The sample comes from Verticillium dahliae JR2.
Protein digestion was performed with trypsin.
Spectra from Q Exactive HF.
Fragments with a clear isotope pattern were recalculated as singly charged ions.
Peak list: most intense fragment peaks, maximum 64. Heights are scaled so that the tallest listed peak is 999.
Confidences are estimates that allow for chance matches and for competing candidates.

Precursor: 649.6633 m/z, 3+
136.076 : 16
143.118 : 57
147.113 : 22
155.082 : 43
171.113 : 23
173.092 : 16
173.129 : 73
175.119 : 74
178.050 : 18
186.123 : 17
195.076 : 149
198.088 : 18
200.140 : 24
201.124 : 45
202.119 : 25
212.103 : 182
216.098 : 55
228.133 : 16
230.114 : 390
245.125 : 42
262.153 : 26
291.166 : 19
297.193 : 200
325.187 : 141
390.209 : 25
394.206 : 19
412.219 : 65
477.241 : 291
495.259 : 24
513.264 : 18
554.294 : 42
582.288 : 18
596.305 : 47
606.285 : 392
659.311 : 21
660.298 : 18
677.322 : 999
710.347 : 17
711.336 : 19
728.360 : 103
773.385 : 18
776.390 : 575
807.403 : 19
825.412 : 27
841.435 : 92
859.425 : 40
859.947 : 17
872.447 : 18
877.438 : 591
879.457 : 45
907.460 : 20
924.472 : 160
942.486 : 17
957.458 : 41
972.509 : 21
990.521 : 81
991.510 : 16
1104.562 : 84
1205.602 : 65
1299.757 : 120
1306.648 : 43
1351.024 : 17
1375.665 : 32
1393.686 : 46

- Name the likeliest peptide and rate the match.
  TQPGGISTTNLTVAESQSR - high, 99%

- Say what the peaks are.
  GI-CO internal	143.118
PG internal	155.082
GI internal	171.113
IS-CO internal	173.129
y1+	175.119
TN-H2O internal	198.088
NL-CO internal	200.140
IS internal	201.124
a2+	202.119
b2-H2O+	212.103
TN internal	216.098
NL internal	228.133
b2+	230.114
y2-NH3+	245.125
y2+	262.153
PGGI internal	325.187
y3+	390.209
PGGIS internal	412.219
y4+	477.241
PGGIST internal	513.264
b6+	554.294
y5+	606.285
y6-H2O+	659.311
y6-NH3+	660.298
y6+	677.322
y15-H2O++	773.385
y7+	776.390
b9-H2O+	825.412
y17++	859.425
y8+	877.438
b10+	957.458
y9-H2O+	972.509
y9+	990.521
y10+	1104.562
y11+	1205.602
y12+	1306.648
y13-H2O+	1375.665
y13+	1393.686

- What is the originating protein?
  Inorganic pyrophosphatase (BJF96_g1998, A0A2J8CCJ2), residues 237 to 255.

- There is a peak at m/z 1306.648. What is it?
  Ion: y12+. m/z: 1306.648. Corresponds to the last 12 residues (TTNLTVAESQSR), charge 1+.